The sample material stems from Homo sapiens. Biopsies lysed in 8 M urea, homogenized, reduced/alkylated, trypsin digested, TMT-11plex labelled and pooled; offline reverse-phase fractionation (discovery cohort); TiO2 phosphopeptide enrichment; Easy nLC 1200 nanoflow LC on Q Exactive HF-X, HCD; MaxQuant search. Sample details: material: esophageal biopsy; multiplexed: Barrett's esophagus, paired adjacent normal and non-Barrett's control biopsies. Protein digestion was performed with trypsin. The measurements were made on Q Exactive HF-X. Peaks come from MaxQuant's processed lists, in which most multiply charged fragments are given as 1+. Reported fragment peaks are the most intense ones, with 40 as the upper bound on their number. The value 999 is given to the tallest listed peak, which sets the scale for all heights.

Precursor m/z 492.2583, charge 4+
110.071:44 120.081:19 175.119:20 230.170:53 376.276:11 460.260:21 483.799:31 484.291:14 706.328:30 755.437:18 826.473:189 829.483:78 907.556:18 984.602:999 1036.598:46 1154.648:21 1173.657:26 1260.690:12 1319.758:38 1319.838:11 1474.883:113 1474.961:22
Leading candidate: (tmt)-TEMDSHEEK(tmt)VFR
Probability: 0.90
Elemental formula: C79[13C]8H138N20[15N]2O27S; Calculated monoisotopic mass: 1965.0032 Da; Precursor mass error: +0.5 ppm; Matched intensity: 16%; Cleavages seen: 6 of 11; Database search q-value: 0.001; Source protein: Coatomer subunit delta (ARCN1, P48444); Location: 134-145; Taxon: Homo sapiens; Precursor neutral mass: 1965.004 Da
Identified fragments:
m/z 110.071: imm H
m/z 120.081: imm F
m/z 175.119: y1
m/z 230.170: whole tag
m/z 460.260: b2
m/z 706.328: b4
m/z 907.556: y5
m/z 1036.598: y6
m/z 1173.657: y7
m/z 1260.690: y8